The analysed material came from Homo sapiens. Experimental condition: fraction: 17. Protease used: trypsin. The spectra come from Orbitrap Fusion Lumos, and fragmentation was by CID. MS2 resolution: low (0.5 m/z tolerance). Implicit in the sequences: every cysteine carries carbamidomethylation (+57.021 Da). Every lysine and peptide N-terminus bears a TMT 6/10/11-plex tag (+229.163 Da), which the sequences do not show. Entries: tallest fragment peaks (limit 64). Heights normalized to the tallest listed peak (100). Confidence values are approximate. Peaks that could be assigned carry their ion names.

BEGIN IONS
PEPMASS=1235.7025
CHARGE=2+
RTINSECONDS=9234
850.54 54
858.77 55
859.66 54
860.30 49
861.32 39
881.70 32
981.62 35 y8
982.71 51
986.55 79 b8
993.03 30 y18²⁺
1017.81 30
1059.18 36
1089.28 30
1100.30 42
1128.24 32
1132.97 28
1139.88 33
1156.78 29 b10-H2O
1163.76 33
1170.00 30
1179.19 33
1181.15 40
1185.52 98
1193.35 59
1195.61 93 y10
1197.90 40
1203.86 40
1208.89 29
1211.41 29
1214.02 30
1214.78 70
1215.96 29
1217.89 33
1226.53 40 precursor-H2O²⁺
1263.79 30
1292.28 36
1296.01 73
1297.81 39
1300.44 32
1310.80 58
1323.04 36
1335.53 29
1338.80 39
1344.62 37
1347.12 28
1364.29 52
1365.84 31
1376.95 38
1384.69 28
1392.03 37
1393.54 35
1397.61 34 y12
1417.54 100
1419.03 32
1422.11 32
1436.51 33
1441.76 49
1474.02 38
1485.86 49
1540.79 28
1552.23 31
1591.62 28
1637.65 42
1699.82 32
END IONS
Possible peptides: {"LGSLGDVDSTTLTPELLLQIR": 0.90}
Share of listed intensity explained: 13% | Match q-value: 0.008 | Protein match: Sec1 family domain-containing protein 2 (SCFD2, Q8WU76) | Residues: 197-217 | Species: Homo sapiens | Observed mass: 2469.390 Da